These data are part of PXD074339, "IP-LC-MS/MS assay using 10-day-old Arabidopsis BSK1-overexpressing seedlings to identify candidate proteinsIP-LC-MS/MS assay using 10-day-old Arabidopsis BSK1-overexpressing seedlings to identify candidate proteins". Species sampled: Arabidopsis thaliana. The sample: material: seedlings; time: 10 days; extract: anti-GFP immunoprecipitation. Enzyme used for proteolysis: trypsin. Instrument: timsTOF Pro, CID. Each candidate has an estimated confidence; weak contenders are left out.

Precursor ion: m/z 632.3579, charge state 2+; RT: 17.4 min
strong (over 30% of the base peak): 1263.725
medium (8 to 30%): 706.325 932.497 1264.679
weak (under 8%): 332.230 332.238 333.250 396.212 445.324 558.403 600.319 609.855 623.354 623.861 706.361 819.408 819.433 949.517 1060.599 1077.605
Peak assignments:
332.23,y2
445.32,y3
558.40,y4
706.33,b6
819.41,b7
932.50,b8
623.35,parent-18^2
623.86,parent-17^2
1263.73,parent
What it could be:
1. YREAADLIK[Carbamidomethyl]K - 25%
2. YREAADLIKK[Carbamidomethyl] - 15%
Measured neutral mass: 1262.701 Da